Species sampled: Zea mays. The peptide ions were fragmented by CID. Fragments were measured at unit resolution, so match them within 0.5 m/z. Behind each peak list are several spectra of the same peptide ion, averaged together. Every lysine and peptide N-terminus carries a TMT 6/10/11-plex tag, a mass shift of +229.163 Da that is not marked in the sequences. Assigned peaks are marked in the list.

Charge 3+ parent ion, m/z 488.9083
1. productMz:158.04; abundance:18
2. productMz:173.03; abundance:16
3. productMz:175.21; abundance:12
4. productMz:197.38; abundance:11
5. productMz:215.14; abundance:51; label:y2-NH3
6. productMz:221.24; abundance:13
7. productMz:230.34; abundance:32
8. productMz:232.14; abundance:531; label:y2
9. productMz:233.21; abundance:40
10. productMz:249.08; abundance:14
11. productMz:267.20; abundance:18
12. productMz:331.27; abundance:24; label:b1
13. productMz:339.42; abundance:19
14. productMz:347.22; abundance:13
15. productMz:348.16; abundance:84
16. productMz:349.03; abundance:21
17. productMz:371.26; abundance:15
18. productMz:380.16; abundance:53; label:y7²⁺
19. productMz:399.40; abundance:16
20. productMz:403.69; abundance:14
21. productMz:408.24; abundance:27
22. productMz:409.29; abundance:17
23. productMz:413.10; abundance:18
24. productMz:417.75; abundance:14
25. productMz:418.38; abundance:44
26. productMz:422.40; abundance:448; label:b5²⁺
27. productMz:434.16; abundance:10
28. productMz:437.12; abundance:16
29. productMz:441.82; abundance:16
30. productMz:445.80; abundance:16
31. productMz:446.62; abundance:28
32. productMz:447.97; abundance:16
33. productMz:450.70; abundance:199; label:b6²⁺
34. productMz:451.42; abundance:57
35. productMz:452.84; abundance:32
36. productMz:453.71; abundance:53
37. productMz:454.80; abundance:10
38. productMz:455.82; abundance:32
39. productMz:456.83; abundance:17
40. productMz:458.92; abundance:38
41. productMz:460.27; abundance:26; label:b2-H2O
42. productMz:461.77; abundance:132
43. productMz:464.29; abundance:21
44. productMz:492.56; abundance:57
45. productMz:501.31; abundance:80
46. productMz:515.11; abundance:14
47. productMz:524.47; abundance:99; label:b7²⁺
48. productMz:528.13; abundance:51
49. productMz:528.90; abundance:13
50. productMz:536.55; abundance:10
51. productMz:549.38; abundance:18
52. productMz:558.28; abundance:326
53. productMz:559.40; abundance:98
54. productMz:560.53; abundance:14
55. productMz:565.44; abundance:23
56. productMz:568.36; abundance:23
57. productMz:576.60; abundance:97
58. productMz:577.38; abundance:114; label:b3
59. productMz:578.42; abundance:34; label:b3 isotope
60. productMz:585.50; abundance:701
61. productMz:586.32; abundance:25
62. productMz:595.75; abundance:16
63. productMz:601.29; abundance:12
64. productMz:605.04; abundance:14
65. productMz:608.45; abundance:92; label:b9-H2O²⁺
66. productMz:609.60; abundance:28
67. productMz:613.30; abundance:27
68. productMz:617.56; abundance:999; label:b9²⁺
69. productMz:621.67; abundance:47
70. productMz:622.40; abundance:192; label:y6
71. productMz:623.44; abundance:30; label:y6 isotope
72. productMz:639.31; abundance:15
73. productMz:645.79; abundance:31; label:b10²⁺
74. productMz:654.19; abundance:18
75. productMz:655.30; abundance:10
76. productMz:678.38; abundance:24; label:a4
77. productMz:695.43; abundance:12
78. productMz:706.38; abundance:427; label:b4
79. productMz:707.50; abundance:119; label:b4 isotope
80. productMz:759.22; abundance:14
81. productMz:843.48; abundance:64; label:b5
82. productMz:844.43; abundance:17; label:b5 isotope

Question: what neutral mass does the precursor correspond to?
The expression (m/z − 1.00728) × 3 evaluates to 1463.703 Da.

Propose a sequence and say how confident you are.
TFVEHGM[Oxidation]ADGR
Confidence: 0.99

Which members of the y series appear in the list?
y2, y6 and y7.

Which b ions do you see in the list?
b1, b3, b4, b5, b6, b7, b9 and b10.